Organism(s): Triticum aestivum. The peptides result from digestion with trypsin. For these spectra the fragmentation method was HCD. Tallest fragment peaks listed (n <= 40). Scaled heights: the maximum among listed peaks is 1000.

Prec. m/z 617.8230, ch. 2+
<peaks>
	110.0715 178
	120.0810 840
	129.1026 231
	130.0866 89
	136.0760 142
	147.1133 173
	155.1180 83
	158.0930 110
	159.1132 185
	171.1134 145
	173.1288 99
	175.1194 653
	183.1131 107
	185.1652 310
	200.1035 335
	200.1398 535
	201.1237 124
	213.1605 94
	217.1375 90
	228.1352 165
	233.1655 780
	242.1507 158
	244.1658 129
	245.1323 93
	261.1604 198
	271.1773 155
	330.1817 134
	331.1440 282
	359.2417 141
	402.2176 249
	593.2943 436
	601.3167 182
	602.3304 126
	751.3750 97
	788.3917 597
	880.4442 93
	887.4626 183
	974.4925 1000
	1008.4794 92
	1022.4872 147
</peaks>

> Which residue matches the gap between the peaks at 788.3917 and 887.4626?
A difference of 99.0709 is observed; it matches valine (V), residue mass 99.0684.

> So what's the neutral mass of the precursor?
Mass (neutral) 1233.631 Da, computed as (m/z − 1.00728) × 2.

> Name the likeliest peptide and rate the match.
FISVGEQDALR [0.99]

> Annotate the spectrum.
120.0810 is immonium F, 158.0930 is y1-NH3+, 173.1288 is int IS-CO, 175.1194 is y1+, 183.1131 is int IS-H2O, 201.1237 is int IS, 233.1655 is a2+, 261.1604 is b2+, 271.1773 is y2-NH3+, 330.1817 is b3-H2O+, 359.2417 is y3+, 602.3304 is y5+, 788.3917 is y7+, 887.4626 is y8+, 974.4925 is y9+

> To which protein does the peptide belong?
Uncharacterized protein (LOC123113257, A0A3B6LT00), residues 426 to 436; number of other genes with the same peptide: 4.

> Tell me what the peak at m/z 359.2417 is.
Identity of m/z 359.2417: y3+ - the last 3 residues (ALR), charge 1+.

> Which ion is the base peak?
For m/z 974.4925, the assignment is y9+: the last 9 residues (SVGEQDALR), charge 1+.

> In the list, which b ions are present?
b2.